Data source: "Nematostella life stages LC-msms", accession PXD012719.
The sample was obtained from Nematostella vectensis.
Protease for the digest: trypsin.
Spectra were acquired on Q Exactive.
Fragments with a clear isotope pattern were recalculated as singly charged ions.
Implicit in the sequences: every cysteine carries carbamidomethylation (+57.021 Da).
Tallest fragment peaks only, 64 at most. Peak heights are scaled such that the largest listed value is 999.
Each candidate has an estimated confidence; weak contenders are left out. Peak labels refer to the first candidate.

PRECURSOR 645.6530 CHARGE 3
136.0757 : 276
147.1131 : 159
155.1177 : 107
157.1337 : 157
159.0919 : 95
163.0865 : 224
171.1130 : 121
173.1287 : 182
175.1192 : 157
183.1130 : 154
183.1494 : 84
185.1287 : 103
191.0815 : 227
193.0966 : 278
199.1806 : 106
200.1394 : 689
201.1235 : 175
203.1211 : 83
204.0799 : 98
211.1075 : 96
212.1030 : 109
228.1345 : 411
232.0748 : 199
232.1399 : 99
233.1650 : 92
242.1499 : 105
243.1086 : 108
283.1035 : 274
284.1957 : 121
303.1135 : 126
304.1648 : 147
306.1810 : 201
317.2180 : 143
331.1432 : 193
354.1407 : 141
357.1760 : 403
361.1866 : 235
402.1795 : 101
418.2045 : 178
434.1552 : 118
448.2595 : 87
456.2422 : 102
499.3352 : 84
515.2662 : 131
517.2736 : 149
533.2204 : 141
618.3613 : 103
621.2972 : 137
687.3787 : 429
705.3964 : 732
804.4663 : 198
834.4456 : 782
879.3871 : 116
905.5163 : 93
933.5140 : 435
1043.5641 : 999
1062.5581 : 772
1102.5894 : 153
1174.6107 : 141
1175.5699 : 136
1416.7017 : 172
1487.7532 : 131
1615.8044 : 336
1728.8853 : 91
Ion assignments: 147.1131 (y1) | 283.1035 (b3-H2O) | 317.2180 (y3) | 354.1407 (b4-H2O) | 448.2595 (y4) | 618.3613 (y6) | 705.3964 (y7) | 804.4663 (y8) | 905.5163 (y9) | 1102.5894 (y11-H2O) | 1174.6107 (y12-NH3)
Proposed sequence: EGNADGVTATNTVSGLMGLK
How sure: 90%
Formula: C79H135N23O31S
Monoisotopic mass: 1933.9415 Da
Explained intensity: 16%
Backbone bonds with an ion: 7 of 19
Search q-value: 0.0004
Protein match: Dihydropyrimidine dehydrogenase [NADP(+)] (NEMVEDRAFT_v1g190441, A7SJG5)
Organism: Nematostella vectensis
Precursor neutral mass: 1933.937 Da